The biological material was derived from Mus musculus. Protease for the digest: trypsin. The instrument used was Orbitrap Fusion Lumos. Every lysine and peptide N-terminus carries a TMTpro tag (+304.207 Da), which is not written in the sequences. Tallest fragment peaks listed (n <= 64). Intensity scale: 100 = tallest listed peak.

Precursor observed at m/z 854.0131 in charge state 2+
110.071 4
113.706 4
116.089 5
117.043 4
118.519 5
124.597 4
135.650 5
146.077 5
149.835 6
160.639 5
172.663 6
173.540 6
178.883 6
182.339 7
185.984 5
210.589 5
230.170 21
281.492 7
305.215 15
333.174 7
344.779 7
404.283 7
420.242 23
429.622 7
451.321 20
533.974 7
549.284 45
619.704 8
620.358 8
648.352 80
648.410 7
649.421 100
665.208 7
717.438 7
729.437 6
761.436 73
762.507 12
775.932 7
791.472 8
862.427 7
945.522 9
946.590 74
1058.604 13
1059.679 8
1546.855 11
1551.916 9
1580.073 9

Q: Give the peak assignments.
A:
tag ion: 305.215
b1: 420.242
y1: 451.321
b2: 549.284
a3: 620.358
b3: 648.352
y3: 649.421
b4: 761.436
y4: 762.507
b6: 945.522
y6: 946.590
b7: 1058.604
y7: 1059.679

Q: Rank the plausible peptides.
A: DEVIPSLPTK
Confidence in the match: 99%